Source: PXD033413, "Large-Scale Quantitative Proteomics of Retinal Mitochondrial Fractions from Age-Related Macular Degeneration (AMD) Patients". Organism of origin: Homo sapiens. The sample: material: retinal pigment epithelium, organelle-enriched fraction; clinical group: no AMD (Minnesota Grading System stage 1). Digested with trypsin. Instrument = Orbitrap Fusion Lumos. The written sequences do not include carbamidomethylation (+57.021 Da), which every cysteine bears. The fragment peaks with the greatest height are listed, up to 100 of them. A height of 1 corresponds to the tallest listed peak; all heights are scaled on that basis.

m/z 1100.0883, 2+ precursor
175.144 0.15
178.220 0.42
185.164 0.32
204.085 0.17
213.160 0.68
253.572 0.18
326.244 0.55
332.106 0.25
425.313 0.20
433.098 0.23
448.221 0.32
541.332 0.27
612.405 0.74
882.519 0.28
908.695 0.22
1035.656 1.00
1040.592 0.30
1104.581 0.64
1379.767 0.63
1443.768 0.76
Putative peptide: VLIVSEDPELPYM[Oxidation]RPPLSK (confidence 90%)
Calculated mass: 2198.1657 Da; Explained intensity: 52%; Bonds covered: 6 of 18; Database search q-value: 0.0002; Source protein: Apoptosis-inducing factor 1, mitochondrial (AIFM1, O95831); Protein positions: 159-177; Organism: Homo sapiens; Observed mass: 2198.162 Da
What each peak is: {"y(5)": 541.33, "y(9)": 1104.58, "y(12)": 1443.77, "b(2)": 213.16, "b(3)": 326.24, "b(4)": 425.31, "y(9)-CH4SO": 1040.59, "y(12)-CH4SO": 1379.77, "a(2)": 185.16}